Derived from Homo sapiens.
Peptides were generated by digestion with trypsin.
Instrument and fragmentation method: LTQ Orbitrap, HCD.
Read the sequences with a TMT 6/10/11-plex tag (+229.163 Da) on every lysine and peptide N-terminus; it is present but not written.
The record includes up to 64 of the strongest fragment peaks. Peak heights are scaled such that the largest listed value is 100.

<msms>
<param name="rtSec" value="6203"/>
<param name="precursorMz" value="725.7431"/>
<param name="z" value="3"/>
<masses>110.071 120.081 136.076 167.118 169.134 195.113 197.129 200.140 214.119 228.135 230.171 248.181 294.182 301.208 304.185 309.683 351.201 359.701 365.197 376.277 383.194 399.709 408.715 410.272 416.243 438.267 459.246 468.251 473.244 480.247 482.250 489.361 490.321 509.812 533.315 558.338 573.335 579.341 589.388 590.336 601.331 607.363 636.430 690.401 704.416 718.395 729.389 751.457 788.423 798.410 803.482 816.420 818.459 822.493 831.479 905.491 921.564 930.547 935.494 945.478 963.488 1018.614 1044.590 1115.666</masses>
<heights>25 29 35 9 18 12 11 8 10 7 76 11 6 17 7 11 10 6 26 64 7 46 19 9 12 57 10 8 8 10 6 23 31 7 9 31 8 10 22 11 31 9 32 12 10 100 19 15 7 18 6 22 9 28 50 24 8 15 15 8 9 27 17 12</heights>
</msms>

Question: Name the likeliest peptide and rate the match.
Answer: AHYQSFPPPVADFIK
Estimated probability: 90%

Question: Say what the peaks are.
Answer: 110.071: imm(H); 120.081: imm(F); 136.076: imm(Y); 167.118: int(PP-CO); 169.134: int(PV-CO); 195.113: int(PP); 197.129: int(PV); 230.171: whole tag; 294.182: int(PPV); 301.208: b1+; 365.197: b4++; 376.277: y1+; 383.194: int(PVAD); 399.709: b5-H2O++; 408.715: b5++; 410.272: a2+; 438.267: b2+; 473.244: b6-H2O++; 480.247: int(PPVAD); 482.250: b6++; 489.361: y2+; 509.812: y7++; 558.338: y8++; 573.335: a3+; 601.331: b3+; 636.430: y3+; 729.389: b4+; 751.457: y4+; 788.423: a5+; 798.410: b5-H2O+; 816.420: b5+; 822.493: y5+; 921.564: y6+; 935.494: a6+; 945.478: b6-H2O+; 963.488: b6+; 1018.614: y7+; 1115.666: y8+

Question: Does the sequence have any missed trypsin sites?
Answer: No, none.

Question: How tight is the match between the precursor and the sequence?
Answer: The calculated m/z is 725.7383, so the error is +6.6 ppm.

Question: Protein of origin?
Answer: Transportin-2 (TNPO2, O14787), residues 76 to 90.